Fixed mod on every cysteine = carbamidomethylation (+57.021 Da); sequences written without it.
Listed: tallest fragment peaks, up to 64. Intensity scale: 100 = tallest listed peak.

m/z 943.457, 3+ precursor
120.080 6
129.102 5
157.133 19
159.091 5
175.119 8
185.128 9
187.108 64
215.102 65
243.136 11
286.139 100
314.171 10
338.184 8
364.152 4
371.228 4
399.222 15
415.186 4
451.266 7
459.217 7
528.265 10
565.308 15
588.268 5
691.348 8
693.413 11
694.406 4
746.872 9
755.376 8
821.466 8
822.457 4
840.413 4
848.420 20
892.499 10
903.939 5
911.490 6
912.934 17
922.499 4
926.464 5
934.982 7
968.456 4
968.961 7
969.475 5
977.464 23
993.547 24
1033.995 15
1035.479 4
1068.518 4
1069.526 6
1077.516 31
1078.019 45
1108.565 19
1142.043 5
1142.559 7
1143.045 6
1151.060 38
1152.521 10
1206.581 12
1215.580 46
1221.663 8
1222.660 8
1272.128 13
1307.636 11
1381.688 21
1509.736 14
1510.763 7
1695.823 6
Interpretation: DVAIEFSLEEWQCLDTAQKNLYR - 99%
Calculated mass: 2827.3487 Da
Matched intensity: 90%
Neutral mass: 2827.349 Da
Stretches of unproven order: D1-V2
Fragment matches:
286.139 → b3
215.102 → b2
187.108 → a2
1215.580 → y19^2+
1078.019 → y17^2+ isotope
1151.060 → y18^2+
1077.516 → y17^2+
993.547 → y8
977.464 → y15^2+
1381.688 → y11
848.420 → y13^2+
1108.565 → y9
157.133 → int(AI-28)
912.934 → y14^2+
1033.995 → y16^2+
399.222 → b4
565.308 → y4
1509.736 → y12
1272.128 → y20^2+
1206.581 → y19-18^2+
693.413 → y5
1307.636 → y21^2+
243.136 → int(IE)
892.499 → y7
314.171 → int(AIE)
528.265 → b5
185.128 → int(AI)
746.872 → y12-17^2+
175.119 → y1
1222.660 → y10 isotope
821.466 → y6
691.348 → y11^2+
338.184 → y2
1221.663 → y10
755.376 → y12^2+
968.961 → y15-17^2+
1142.559 → y18-17^2+
451.266 → y3
120.080 → Imm-F
1695.823 → y13
903.939 → y14-18^2+
1142.043 → y18-18^2+
159.091 → Imm-W
364.152 → int(EFS)
968.456 → y15-18^2+
371.228 → a4
1068.518 → y17-18^2+

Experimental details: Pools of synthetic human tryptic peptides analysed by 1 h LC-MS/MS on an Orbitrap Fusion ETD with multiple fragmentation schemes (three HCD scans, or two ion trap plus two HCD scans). Recorded for this sample: run type: standard. The fragmentation method was HCD. Origin: chemical peptide synthesis.